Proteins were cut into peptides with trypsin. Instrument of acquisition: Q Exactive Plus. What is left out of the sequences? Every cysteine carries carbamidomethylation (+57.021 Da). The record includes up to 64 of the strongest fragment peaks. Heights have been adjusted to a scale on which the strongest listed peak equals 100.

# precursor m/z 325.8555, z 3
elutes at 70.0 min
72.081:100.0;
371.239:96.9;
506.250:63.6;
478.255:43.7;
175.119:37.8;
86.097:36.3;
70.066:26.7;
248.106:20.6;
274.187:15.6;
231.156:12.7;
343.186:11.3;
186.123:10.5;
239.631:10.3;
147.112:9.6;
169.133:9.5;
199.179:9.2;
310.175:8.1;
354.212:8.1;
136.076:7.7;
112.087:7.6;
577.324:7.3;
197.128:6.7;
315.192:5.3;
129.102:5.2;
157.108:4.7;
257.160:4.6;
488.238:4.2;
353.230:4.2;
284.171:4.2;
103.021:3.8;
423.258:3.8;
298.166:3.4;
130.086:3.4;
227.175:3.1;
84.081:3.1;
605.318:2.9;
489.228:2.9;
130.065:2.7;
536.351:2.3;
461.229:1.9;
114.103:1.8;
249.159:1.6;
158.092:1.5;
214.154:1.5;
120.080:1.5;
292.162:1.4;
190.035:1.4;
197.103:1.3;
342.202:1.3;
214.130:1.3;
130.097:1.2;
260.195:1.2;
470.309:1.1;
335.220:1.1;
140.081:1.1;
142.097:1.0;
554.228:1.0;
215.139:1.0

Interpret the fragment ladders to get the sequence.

Precursor neutral mass is 974.545 Da (m/z 325.8555, charge state 3+).

y ions, from the C-terminus, starting at water plus a proton (19.018):
y1 175.119: +156.101 = R
y2 274.187: +99.068 = V
y3 371.239: +97.052 = P
y4 470.309: +99.070 = V
Difference between MH+ and the last y ion: 505.24 = unidentified residues

From the N-terminus, the b series, with one proton (1.007) as its origin:
b2 343.186: +342.179 = a gap that could be R + W
b3 506.250: +163.064 = Y
b4 605.318: +99.068 = V
Difference between MH+ less water and the last b ion: 352.22 = unidentified residues

So far the sequence reads [342.179 Da]YVPVR, with masses in place of the unread parts.

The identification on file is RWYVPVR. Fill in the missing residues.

RW weighs 342.180, for the gap of 342.179.
Its calculated mass is 974.545 Da, and the precursor gives 974.545.

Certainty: confident, 99%
Annotation:
m/z 175.119: y1
m/z 274.187: y2
m/z 371.239: y3
m/z 186.123: y3++
m/z 470.309: y4
m/z 343.186: b2
m/z 506.250: b3
m/z 605.318: b4
m/z 157.108: y1-H2O
m/z 158.092: y1-NH3
m/z 257.160: y2-NH3
m/z 353.230: y3-H2O
m/z 354.212: y3-NH3
m/z 488.238: b3-H2O
m/z 489.228: b3-NH3
m/z 315.192: a2
m/z 478.255: a3
m/z 577.324: a4
m/z 169.133: int(VP-CO)
m/z 197.128: int(VP)
m/z 70.066: immonium P
m/z 72.081: immonium V
m/z 112.087: immonium R-NH3
m/z 136.076: immonium Y